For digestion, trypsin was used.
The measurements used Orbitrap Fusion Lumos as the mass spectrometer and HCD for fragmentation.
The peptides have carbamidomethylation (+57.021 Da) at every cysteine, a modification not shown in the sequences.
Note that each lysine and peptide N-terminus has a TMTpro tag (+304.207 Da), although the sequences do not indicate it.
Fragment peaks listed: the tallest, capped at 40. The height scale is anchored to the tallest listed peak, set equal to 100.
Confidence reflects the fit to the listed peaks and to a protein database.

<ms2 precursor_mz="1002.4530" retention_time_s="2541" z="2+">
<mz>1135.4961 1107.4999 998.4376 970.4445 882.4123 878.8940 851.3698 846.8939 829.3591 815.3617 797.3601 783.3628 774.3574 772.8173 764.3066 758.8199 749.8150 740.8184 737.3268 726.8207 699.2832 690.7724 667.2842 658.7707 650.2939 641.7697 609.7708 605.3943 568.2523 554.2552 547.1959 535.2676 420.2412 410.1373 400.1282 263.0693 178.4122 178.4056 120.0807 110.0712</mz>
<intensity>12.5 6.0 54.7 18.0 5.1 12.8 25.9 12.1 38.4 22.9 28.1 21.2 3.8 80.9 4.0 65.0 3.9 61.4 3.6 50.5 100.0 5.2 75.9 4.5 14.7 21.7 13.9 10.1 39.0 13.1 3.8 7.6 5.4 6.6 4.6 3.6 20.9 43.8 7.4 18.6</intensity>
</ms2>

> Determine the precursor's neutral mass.
2002.891 Da, found by subtracting 1.00728 from the m/z and multiplying the difference by 2.

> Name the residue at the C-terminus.
Serine, written S.

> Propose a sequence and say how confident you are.
DDDSNFHM(ox)DFIVAAS [0.99]

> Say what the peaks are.
b9++ at 699.2832; b10++ at 772.8173; b6 at 998.4376; b7++ at 568.2523; b11++ at 829.3591; b5 at 851.3698; b8++ at 641.7697; immonium H at 110.0712; a6 at 970.4445; b3 at 650.2939; b12++ at 878.8940; b7 at 1135.4961; b2 at 535.2676; immonium F at 120.0807; int M(ox)DF at 410.1373; a7 at 1107.4999; b1 at 420.2412; b9-NH3++ at 690.7724; int HM(ox)D at 400.1282; b10-NH3++ at 764.3066; int FHM(ox)D at 547.1959; b4 at 737.3268; int M(ox)D at 263.0693

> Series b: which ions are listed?
b1, b2, b3, b4, b5, b6, b7, b8, b9, b10, b11 and b12.

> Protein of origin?
Ubiquitin-like modifier-activating enzyme 1 (UBA1, P22314), residues 852 to 866.

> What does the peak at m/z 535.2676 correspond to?
The ion at m/z 535.2676 is b2, corresponding to the first 2 residues (DD), charge 1+.